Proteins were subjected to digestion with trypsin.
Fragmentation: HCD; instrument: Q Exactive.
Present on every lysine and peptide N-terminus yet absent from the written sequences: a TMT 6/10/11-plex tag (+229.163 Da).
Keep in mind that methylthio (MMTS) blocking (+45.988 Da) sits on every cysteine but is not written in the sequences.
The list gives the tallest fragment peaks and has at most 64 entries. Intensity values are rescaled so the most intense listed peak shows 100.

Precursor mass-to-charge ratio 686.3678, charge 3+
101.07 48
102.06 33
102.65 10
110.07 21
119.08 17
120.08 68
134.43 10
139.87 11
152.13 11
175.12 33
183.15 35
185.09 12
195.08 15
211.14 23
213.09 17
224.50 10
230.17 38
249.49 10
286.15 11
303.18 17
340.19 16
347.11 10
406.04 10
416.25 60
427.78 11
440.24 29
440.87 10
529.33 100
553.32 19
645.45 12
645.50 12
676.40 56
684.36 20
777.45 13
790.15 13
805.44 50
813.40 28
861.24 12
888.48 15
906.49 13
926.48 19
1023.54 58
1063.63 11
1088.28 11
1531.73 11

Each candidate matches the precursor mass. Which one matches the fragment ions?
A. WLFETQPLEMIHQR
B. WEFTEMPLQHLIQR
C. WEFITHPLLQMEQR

A, which is WLFETQPLEMIHQR.

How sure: 99%
Matched peaks: 175.12 = y1; 303.18 = y2; 440.24 = y3; 553.32 = y4; 684.36 = y5; 813.40 = y6; 926.48 = y7; 1023.54 = y8; 416.25 = b1; 529.33 = b2; 676.40 = b3; 805.44 = b4; 906.49 = b5; 286.15 = y2-NH3; 888.48 = b5-H2O; 777.45 = a4; 183.15 = int(PL-CO); 211.14 = int(PL); 340.19 = int(PLE); 101.07 = immonium Q; 102.06 = immonium E; 110.07 = immonium H; 120.08 = immonium F; 230.17 = intact tag